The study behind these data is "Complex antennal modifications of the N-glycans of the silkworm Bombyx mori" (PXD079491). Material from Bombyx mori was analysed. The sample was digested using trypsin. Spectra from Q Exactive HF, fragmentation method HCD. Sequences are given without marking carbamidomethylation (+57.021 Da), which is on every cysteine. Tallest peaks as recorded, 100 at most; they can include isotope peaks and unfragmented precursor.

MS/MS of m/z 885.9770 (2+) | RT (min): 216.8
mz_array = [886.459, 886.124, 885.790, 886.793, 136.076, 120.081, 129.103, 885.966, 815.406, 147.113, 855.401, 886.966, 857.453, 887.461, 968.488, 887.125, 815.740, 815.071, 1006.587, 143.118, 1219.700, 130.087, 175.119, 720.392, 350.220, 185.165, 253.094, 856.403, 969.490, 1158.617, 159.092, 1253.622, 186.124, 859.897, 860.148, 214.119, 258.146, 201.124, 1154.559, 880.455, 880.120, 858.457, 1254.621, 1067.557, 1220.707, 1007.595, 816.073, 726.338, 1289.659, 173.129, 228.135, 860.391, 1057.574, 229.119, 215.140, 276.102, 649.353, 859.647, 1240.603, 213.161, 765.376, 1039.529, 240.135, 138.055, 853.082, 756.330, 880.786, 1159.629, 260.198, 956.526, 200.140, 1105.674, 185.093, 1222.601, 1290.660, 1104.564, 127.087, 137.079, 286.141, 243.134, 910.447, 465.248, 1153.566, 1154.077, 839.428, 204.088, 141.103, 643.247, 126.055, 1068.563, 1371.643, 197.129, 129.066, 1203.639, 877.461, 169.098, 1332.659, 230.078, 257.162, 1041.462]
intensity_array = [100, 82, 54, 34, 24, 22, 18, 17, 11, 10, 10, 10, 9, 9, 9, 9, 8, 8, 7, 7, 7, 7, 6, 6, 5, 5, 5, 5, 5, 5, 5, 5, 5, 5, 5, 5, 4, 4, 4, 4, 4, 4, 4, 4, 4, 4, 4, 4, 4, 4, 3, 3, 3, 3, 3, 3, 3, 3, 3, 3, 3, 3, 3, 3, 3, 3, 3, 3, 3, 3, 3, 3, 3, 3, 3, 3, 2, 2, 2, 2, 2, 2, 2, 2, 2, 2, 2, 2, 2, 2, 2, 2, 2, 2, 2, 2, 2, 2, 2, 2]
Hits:
#1 MGSYLNVELYDLILK (confidence 0.90)
Elemental formula: C82H131N17O24S; Calculated monoisotopic mass: 1769.9274 Da; Mass error: +6.8 ppm; Share of listed intensity explained: 12%; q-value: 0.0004; Observed mass: 1769.939 Da
Ions assigned: immonium Y 136.076, y1-H2O 129.103, y1 147.113, y8 1006.587, y10 1219.700, y1-NH3 130.087, y10 isotope 1220.707, y8 isotope 1007.595, b3 276.102, y2 260.198, immonium Y isotope 137.079, prec-NH3 2+ 877.461